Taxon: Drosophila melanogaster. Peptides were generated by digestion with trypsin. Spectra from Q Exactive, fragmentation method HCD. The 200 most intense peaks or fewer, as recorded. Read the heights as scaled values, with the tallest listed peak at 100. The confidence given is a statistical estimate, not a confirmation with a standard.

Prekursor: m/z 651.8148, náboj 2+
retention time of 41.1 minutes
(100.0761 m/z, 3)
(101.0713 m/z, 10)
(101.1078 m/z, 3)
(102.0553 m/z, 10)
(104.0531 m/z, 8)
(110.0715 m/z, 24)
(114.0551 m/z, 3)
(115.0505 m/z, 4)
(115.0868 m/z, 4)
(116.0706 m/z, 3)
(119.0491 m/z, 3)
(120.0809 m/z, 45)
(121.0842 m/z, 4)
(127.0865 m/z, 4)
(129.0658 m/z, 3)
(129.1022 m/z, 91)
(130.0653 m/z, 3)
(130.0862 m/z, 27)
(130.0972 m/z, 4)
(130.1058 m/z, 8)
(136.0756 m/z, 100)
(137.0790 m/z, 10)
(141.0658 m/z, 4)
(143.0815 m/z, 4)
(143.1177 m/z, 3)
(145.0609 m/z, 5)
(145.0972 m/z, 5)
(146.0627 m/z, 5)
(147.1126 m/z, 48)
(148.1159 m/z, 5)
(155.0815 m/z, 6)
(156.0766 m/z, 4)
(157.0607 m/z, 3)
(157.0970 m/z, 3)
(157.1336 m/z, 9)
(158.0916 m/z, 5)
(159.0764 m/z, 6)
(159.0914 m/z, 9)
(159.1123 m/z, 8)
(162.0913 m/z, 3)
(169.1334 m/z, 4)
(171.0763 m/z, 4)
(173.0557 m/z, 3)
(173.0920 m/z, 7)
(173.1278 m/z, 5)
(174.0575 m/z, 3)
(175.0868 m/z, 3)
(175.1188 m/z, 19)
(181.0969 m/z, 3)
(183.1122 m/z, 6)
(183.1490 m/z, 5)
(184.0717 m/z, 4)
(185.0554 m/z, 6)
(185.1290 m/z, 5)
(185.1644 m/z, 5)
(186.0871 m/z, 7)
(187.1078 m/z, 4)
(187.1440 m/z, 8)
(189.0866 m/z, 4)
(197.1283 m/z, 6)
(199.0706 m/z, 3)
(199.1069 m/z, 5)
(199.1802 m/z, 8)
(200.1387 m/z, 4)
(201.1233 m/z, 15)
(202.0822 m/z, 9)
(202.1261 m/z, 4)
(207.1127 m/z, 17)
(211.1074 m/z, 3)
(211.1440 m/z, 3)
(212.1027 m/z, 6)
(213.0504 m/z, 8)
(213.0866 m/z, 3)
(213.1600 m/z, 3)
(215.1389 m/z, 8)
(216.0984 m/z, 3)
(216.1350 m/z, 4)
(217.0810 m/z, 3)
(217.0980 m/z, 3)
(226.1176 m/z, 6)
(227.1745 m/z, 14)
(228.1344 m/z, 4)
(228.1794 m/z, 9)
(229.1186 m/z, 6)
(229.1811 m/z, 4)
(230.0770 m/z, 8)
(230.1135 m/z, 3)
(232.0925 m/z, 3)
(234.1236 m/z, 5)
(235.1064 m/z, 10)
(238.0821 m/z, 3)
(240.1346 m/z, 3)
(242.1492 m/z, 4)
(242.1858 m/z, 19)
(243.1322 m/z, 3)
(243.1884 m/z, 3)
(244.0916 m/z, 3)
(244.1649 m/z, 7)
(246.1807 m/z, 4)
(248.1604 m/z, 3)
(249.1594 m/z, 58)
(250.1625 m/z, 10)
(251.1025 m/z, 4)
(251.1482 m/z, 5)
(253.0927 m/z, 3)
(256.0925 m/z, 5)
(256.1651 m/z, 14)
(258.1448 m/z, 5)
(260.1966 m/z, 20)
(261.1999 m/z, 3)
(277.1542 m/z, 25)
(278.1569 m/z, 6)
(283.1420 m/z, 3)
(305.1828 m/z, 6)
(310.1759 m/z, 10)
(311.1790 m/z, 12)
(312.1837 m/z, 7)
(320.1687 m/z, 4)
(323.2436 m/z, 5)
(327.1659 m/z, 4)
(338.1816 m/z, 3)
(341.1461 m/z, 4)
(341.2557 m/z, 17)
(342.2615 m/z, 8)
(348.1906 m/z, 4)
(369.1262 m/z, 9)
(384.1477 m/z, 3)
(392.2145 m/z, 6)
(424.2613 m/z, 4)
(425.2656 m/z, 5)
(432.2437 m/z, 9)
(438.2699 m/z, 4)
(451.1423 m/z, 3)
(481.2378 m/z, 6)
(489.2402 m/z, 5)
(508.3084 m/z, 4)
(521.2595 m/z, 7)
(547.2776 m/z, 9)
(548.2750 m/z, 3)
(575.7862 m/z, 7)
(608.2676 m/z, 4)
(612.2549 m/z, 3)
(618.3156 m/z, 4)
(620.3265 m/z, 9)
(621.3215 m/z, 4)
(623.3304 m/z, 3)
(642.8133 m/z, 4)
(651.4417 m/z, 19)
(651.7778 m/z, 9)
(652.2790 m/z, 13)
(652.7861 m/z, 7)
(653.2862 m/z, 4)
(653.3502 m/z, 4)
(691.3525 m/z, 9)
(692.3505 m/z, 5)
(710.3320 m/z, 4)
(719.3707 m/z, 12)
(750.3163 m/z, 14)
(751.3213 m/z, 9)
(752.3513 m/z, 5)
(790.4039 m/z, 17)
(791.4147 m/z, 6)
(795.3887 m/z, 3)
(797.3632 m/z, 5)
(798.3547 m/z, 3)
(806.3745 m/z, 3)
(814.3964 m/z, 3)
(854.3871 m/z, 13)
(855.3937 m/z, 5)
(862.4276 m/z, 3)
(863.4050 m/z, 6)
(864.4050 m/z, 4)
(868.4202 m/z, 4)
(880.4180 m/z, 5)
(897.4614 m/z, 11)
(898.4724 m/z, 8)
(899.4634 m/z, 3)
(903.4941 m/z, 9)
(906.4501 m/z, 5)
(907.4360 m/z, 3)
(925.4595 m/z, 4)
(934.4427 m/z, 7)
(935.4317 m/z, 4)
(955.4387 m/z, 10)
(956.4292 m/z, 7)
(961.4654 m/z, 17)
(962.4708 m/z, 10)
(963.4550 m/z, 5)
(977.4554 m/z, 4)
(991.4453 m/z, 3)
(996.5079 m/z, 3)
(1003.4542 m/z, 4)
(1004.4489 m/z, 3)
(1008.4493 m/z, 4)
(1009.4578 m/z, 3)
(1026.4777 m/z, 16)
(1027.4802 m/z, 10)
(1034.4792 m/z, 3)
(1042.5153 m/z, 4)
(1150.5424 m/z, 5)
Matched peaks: [(101.1078, "imm K"), (129.1022, "y1-H2O"), (130.0862, "y1-NH3"), (136.0756, "imm Y"), (137.0790, "imm Y isotope"), (147.1126, "y1"), (148.1159, "y1 isotope"), (212.1027, "internal-ATG-H2O"), (230.1135, "internal-ATG"), (242.1858, "y2-H2O"), (243.1884, "y2-H2O isotope"), (249.1594, "a2"), (250.1625, "a2 isotope"), (260.1966, "y2"), (261.1999, "y2 isotope"), (277.1542, "b2"), (278.1569, "b2 isotope"), (348.1906, "b3"), (432.2437, "y4"), (451.1423, "internal-YDGD"), (547.2776, "y5"), (642.8133, "p-H2O^2"), (710.3320, "y6"), (797.3632, "y7"), (854.3871, "y8"), (855.3937, "y8 isotope"), (955.4387, "y9"), (1008.4493, "y10-H2O"), (1009.4578, "y10-H2O isotope"), (1026.4777, "y10"), (1027.4802, "y10 isotope")]
Peptide: LYATGSYDGDIK (prob. 99%)
PTMs: none; Chemical formula: C58H87N13O21; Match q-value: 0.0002; From protein: Cleavage stimulation factor subunit 1 (CstF50, Q9V9V0); Precursor neutral mass: 1301.615 Da; Stretches of unproven order: L1-Y2, G9-D10